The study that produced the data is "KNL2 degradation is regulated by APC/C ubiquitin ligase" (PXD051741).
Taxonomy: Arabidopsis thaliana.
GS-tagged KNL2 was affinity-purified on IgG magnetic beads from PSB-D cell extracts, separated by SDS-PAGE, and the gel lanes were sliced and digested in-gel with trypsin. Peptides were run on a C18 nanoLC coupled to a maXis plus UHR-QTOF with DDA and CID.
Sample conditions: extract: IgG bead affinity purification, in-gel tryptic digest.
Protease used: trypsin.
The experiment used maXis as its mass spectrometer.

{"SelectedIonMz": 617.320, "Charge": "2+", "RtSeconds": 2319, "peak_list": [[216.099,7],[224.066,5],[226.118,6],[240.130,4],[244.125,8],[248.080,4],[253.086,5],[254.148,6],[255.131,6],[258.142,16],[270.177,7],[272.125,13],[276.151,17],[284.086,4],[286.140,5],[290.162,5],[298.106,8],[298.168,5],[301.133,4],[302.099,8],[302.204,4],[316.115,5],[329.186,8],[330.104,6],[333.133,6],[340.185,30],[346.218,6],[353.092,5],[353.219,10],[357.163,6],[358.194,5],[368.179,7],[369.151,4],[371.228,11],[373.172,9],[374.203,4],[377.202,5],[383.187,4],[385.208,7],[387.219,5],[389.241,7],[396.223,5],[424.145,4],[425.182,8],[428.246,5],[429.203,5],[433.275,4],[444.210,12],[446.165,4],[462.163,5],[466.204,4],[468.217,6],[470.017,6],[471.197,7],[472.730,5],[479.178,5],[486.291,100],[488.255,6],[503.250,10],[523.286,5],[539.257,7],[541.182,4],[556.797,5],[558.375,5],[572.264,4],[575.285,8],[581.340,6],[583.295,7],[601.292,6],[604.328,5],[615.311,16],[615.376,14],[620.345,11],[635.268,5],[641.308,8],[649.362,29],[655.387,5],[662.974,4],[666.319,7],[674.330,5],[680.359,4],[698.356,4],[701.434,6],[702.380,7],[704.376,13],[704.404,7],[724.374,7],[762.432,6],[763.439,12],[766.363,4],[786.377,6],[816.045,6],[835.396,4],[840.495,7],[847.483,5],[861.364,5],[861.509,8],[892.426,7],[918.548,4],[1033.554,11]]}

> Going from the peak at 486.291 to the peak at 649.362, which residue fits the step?
Measured gap 163.071 versus residue mass 163.063: a match to tyrosine (Y).

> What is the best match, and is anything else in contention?
AEDGVLYPLEK [0.99]

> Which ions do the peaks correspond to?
{"y4": 486.291, "int PLE": 340.185, "y5": 649.362, "y2": 276.151, "y2-H2O": 258.142, "int DGV": 272.125, "y9": 1033.554, "y3-H2O": 371.228, "int YPLE": 503.250, "int EDG": 302.099, "b3-H2O": 298.106, "y7": 861.509, "int DGVL": 385.208, "y3": 389.241, "y6": 762.432, "b3": 316.115, "int EDG-H2O": 284.086}

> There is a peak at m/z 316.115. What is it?
It is b3 at m/z 316.115: the first 3 residues (AED), charge 1+.

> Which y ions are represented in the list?
y2, y3, y4, y5, y6, y7 and y9.